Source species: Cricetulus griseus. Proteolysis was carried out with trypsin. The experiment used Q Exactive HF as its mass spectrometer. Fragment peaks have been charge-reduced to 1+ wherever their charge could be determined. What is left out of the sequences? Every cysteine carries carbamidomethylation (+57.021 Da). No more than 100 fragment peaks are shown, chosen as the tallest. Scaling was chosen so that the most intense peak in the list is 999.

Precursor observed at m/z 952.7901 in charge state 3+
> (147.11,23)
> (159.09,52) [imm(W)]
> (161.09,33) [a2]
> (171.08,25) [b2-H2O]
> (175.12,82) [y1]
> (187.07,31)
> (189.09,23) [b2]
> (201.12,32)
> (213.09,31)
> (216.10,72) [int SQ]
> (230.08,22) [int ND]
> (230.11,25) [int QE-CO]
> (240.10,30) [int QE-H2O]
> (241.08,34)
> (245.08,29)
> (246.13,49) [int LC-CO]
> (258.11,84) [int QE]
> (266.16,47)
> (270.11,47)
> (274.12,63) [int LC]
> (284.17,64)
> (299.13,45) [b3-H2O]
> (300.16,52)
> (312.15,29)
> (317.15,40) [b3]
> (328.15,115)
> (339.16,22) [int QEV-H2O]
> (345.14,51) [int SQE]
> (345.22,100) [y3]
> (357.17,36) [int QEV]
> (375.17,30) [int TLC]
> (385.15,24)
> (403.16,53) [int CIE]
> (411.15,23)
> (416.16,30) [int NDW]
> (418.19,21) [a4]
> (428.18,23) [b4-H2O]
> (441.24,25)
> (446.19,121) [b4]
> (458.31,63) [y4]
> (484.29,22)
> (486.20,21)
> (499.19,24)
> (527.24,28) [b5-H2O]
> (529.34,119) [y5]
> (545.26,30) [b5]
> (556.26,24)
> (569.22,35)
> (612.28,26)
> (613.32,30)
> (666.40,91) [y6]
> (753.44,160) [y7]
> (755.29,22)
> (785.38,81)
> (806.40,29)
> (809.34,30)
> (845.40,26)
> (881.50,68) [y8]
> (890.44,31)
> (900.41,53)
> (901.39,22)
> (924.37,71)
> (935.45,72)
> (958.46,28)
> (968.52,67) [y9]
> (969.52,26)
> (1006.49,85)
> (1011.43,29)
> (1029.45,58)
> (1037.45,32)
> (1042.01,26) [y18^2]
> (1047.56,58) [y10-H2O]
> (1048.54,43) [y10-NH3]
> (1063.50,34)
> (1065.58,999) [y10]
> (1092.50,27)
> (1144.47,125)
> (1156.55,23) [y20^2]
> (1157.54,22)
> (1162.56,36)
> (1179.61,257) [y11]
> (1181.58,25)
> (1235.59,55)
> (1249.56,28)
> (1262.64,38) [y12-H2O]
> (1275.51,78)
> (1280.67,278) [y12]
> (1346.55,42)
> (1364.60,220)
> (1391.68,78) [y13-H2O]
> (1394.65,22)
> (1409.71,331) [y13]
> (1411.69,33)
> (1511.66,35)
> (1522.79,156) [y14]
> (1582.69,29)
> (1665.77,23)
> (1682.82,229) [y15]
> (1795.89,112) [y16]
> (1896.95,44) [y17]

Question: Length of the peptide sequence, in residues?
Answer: 25 amino acid residues.

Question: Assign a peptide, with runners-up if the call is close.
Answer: TSQEVNDWTLCIETNPSQSHALGIR
Confidence in the match: secure, 99%
Other candidates: n/a

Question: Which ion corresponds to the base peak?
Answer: At m/z 1065.58 the ion is y10, which denotes the last 10 residues (PSQSHALGIR), charge 1+.